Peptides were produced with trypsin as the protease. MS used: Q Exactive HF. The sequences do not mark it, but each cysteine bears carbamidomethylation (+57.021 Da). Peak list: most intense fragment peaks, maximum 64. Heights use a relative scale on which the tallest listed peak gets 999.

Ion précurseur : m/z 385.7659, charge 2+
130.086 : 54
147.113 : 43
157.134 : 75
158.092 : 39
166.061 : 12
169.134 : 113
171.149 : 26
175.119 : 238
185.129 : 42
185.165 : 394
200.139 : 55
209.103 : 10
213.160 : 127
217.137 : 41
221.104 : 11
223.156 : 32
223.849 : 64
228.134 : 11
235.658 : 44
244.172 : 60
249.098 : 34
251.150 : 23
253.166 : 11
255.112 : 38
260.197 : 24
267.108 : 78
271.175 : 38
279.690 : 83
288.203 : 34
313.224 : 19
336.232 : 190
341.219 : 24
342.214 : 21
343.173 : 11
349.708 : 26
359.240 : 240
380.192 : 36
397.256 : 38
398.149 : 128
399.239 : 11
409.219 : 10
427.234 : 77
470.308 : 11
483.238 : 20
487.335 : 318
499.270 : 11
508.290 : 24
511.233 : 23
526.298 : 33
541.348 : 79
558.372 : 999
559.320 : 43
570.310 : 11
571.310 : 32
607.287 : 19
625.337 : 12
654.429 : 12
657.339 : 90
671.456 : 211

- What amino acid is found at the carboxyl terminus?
  It is arginine (R).

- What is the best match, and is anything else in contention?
  VLAKALR
Estimated probability: 99%

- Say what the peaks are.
  175.119 y(1) | 288.203 y(2) | 359.240 y(3) | 487.335 y(4) | 244.172 y(4)++ | 558.372 y(5) | 279.690 y(5)++ | 671.456 y(6) | 336.232 y(6)++ | 213.160 b(2) | 158.092 y(1)-NH3 | 271.175 y(2)-NH3 | 342.214 y(3)-NH3 | 470.308 y(4)-NH3 | 235.658 y(4)-NH3++ | 541.348 y(5)-NH3 | 654.429 y(6)-NH3 | 185.165 a(2) | 157.134 LA-CO internal | 185.129 LA internal | 200.139 AK internal | 313.224 LAK internal

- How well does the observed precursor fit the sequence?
  Error -0.2 ppm vs. calculated m/z 385.7660.

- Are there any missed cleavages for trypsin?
  Yes; the enzyme missed 1, after K4.

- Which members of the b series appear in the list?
  b2.